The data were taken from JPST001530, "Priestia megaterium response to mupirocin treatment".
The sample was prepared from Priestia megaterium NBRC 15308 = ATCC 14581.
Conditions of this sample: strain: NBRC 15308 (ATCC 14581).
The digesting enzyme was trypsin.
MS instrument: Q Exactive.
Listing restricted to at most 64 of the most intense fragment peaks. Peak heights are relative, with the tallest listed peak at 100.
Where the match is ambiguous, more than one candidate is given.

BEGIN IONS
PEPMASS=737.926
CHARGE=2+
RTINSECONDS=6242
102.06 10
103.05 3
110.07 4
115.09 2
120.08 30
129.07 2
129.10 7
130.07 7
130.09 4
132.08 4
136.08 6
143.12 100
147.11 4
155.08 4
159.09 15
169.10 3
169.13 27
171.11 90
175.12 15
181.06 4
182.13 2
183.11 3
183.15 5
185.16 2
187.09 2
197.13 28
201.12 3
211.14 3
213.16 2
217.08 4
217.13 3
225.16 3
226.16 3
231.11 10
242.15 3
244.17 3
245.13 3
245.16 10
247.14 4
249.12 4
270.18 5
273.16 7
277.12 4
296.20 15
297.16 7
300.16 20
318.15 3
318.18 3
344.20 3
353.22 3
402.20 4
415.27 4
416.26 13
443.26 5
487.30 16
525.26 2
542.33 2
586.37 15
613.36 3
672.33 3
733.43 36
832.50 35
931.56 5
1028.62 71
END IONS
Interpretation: GLEFPVVFVAGLAR
Certainty: very strong, 99%
Runners-up: nothing close
PTMs: none
Elemental formula: C71H111N17O17
Explained intensity: 78%
Backbone bonds with an ion: 10 of 13
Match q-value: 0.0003
Protein match: ATP-dependent helicase/nuclease subunit A (addA, A0A0B6APM8)
Organism: Priestia megaterium
Residues whose order the peaks leave open: G1-L2, G11-A13
Peaks accounted for: 102.06 Imm-E, 120.08 Imm-F, 129.07 internal AG, 143.12 a2, 169.13 internal PV-CO, 171.11 b2, 175.12 y1, 197.13 internal PV, 217.13 internal FP-CO, 242.15 internal AGL, 245.13 internal FP, 247.14 internal VF, 249.12 internal EF-CO, 277.12 internal EF, 296.20 internal PVV, 300.16 b3, 318.18 internal FVA, 344.20 internal FPV, 416.26 y4, 443.26 internal FPVV, 487.30 y5, 542.33 internal PVVFV, 586.37 y6, 733.43 y7, 832.50 y8, 931.56 y9, 1028.62 y10